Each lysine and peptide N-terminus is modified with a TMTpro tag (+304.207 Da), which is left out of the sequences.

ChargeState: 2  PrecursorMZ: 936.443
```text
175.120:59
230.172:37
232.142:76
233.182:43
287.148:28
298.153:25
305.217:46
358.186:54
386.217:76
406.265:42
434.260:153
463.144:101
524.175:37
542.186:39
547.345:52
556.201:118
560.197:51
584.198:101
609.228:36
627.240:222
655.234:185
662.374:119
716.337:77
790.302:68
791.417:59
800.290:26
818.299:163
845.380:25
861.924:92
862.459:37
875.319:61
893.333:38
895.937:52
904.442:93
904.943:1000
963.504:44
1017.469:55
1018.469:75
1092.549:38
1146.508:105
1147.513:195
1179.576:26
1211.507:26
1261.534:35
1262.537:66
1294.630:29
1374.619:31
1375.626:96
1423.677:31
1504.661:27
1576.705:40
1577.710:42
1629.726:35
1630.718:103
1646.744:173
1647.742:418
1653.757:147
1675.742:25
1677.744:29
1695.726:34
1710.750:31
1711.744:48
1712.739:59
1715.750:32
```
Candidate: ELDEATESNEAM[Oxidation]GR
Assignment confidence: 0.90
Formula: C68[13C]7H123N19[15N]2O32S; Calculated mass: 1870.8539 Da; Matched intensity: 22%; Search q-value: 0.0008; Protein match: Myosin-11 (Myh11, O08638); Location: 1906-1919; Taxon: Mus musculus; Observed mass: 1870.871 Da
Assignments:
b1	434.260
b3	662.374
y11-CH4SO	1146.508
p-CH4SO(2+)	904.442
y7-CH4SO	716.337
y2	232.142
y4-CH4SO	386.217
b4	791.417
y1	175.120
y10-CH4SO	1017.469
b2	547.345
intact tag	305.217
b6	963.504
a1	406.265
b7	1092.549
b5	862.459
y12-CH4SO	1261.534
y13-CH4SO	1374.619
b8	1179.576
y8-CH4SO	845.380

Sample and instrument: The sample was sourced from Mus musculus. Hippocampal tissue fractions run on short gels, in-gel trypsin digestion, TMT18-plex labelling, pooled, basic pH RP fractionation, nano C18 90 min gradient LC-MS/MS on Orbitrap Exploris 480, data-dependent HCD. Sample details: run type: fraction series; material: hippocampus; fraction: 9. Proteins were subjected to digestion with trypsin. Note that the data were acquired on Orbitrap Exploris 480 with HCD fragmentation.